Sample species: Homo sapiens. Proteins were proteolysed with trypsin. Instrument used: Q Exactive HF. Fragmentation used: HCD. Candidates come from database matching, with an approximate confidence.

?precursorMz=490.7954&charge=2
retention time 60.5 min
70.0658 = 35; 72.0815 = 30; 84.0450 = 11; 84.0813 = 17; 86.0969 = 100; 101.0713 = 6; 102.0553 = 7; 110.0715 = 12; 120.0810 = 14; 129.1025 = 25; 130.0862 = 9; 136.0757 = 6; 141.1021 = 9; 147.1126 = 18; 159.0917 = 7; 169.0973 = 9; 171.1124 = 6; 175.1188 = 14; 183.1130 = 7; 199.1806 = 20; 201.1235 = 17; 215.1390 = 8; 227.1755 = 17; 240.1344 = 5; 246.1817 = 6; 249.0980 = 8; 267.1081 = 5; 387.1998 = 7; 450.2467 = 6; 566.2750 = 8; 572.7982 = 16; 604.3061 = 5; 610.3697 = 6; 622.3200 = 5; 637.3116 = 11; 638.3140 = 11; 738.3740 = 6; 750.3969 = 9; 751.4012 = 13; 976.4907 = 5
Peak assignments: 72.0815 -> imm(V); 84.0450 -> imm(E-H2O); 84.0813 -> imm(K-NH3); 86.0969 -> imm(L/I); 102.0553 -> a1; 110.0715 -> imm(H); 129.1025 -> y1-H2O; 130.0862 -> y1-NH3; 147.1126 -> y1; 246.1817 -> y2; 249.0980 -> b2-H2O; 267.1081 -> b2; 604.3061 -> b5-H2O; 622.3200 -> b5
Rank 1: EHLELIVK
Estimated confidence: confident
Other possibilities: none in contention
Mods: none; Molecular formula: C45H77N11O13; Precursor error: +6.1 ppm; Intensity explained: 48%; Bond coverage: 4 of 7; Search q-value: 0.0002